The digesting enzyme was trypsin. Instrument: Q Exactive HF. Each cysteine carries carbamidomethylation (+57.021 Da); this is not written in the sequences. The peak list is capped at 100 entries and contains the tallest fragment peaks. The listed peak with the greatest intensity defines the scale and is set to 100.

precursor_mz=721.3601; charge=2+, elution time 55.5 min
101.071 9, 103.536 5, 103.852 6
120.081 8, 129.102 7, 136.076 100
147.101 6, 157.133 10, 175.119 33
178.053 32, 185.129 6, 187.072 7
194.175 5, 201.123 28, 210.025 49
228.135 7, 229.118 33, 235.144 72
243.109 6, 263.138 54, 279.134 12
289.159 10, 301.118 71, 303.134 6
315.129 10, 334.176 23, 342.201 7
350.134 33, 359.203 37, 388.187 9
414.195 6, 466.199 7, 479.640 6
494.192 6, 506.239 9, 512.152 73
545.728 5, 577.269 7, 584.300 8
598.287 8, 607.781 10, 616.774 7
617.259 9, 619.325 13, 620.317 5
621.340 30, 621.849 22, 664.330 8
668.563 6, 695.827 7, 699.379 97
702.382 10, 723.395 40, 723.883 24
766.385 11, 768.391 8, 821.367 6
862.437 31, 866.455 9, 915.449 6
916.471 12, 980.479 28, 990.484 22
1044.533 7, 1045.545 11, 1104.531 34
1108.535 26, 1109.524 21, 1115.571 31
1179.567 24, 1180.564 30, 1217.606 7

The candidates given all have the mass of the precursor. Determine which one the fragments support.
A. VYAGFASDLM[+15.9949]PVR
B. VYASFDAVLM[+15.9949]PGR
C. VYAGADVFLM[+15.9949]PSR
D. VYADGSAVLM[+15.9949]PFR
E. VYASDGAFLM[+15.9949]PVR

C fits best. b and y ions matched in the spectrum: 5 for A, 5 for B, 12 for C, 5 for D and 5 for E.

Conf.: 0.99
Peak annotations: 175.119: y1, 359.203: y3, 506.239: y4, 619.325: y5, 766.385: y6, 980.479: y8, 1108.535: y10, 1179.567: y11, 263.138: b2, 334.176: b3, 577.269: b6, 1180.564: b11, 235.144: a2, 315.129: int. AGAD, 120.081: imm(F), 136.076: imm(Y)